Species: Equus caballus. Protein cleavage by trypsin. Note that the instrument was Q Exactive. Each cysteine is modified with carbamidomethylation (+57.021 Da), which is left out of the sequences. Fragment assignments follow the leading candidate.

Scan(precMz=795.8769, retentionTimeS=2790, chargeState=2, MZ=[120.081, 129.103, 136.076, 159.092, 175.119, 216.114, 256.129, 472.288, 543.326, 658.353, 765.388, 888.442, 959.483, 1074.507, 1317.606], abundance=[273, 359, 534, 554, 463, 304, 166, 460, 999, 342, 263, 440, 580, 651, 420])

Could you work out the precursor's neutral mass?
1589.739 Da = 2 × (m/z − 1.00728).

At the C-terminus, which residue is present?
R = arginine.

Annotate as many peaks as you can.
y(1)+ +R (175.119), y(4)+ +PIS (472.288), y(5)+ +A (543.326), y(6)+ +D (658.353), y(8)+ +TE (888.442), y(9)+ +A (959.483), y(10)+ +D (1074.507), y(12)+ +GW (1317.606), b(3)-H2O+ (256.129), immonium W (159.092)

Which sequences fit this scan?
SSVGWDATEDAPISR (0.99)

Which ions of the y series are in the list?
y1, y4, y5, y6, y8, y9, y10 and y12.